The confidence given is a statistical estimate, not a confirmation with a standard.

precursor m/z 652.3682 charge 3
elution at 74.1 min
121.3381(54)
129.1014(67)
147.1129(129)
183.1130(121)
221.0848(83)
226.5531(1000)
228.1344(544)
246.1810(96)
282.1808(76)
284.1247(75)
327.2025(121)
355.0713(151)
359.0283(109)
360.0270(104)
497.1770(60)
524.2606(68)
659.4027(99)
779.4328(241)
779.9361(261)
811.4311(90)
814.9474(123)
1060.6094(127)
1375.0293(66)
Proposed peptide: LNVAPGETIELDKVVMVK
Reliability: 90%
Modified residues: none
Formula: C87H151N21O27S
Calculated mass: 1954.0809 Da
Mass error: +1.0 ppm
Neutral mass: 1954.083 Da
Residues the ladder does not order: L1-N2, P5-I9, E10-M16
Ions assigned: 228.1344 (b2) | 779.9361 (y14++ 13C) | 779.4328 (y14++) | 147.1129 (y1) | 1060.6094 (y9) | 814.9474 (y15++) | 327.2025 (b3) | 246.1810 (y2) | 284.1247 (int. PGE) | 129.1014 (y1-H2O)

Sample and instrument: The study asks which enzymes the thermophilic anaerobic bacterium Fervidobacterium sp. 21710 uses to degrade chicken feather keratin. Cells were grown with feather or glucose as sole carbon source, and both the cellular proteome and the exoproteome were analysed by label-free shotgun proteomics and compared between feather and glucose cultures. Recorded for this sample: organism: Fervidobacterium sp; strain: DSM 21710; genome: CP126500. Cleavage enzyme: trypsin. Acquired on Orbitrap Exploris 480.